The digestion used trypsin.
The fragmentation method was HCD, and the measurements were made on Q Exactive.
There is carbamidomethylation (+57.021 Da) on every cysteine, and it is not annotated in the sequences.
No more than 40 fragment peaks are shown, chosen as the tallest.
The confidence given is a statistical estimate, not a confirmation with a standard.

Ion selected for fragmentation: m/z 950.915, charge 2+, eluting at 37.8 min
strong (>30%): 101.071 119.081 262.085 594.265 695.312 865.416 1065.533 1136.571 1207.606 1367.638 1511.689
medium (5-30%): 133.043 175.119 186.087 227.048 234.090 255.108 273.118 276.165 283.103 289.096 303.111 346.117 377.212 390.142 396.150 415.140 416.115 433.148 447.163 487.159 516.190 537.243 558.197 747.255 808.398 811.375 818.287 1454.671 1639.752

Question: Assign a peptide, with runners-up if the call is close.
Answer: TCQGSCAALSGLTGCTTR
Estimated probability: 0.99

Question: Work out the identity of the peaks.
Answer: y1 = 175.119; y2 = 276.165; y3 = 377.212; y4 = 537.243; y5 = 594.265; y6 = 695.312; y7 = 808.398; y8 = 865.416; y10 = 1065.533; y11 = 1136.571; y12 = 1207.606; y13 = 1367.638; y14 = 1454.671; y15 = 1511.689; y16 = 1639.752; b2 = 262.085; b3 = 390.142; b4 = 447.163; y16-H2O++ = 811.375; b5-H2O = 516.190; b7-H2O = 747.255; b8-H2O = 818.287; a2 = 234.090; internal QG = 186.087; internal QGS-H2O = 255.108; internal QGS = 273.118; internal CQ = 289.096; internal CAA = 303.111; internal CQG = 346.117; internal CQGS = 433.148; imm. Q = 101.071; imm. C(cam) = 133.043